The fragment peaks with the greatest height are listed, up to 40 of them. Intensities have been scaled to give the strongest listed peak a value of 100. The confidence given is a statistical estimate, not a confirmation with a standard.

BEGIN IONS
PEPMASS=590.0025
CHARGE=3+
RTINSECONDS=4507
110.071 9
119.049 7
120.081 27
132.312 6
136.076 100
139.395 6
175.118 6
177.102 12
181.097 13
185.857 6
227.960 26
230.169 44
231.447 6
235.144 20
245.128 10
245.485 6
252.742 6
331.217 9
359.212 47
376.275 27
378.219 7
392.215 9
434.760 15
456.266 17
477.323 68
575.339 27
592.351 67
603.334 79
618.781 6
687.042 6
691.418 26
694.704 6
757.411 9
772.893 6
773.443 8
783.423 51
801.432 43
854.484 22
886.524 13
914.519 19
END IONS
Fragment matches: y1 at 376.275 | y2 at 477.323 | y3 at 592.351 | y4 at 691.418 | y5 at 854.484 | b1 at 359.212 | b2 at 456.266 | b3 at 603.334 | b5 at 801.432 | b6 at 914.519 | b5-H2O at 783.423 | a1 at 331.217 | a3 at 575.339 | a5 at 773.443 | a6 at 886.524 | int PF at 245.128 | imm F at 120.081 | imm Y at 136.076 | cleaved tag at 230.169
Peptide: [+229.1629]-EPFPTIYVDTK[+229.1629]
Assignment confidence: high
PTMs: a TMT 6/10/11-plex tag on the N-terminus and a TMT 6/10/11-plex tag on K11 | Molecular formula: C78[13C]8H132N14[15N]2O23 | Share of listed intensity explained: 79% | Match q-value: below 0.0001 | From protein: Asparagine--tRNA ligase, cytoplasmic (AsnRS, Q9V434) | Residues: 47-57 | Neutral mass: 1766.986 Da | Order not shown by the fragments: P4-T5

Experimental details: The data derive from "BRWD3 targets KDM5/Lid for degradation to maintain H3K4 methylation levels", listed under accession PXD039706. Source species: Drosophila melanogaster. The sample: material: embryos; time: 18-24 h after egg laying; extract: anti-HA immunoprecipitation; mixed conditions: BRWD3-HA IP and Oregon-R control IP, 3 replicates each. Protease for the digest: trypsin. Fragment spectra were generated by HCD and measured on Orbitrap Fusion.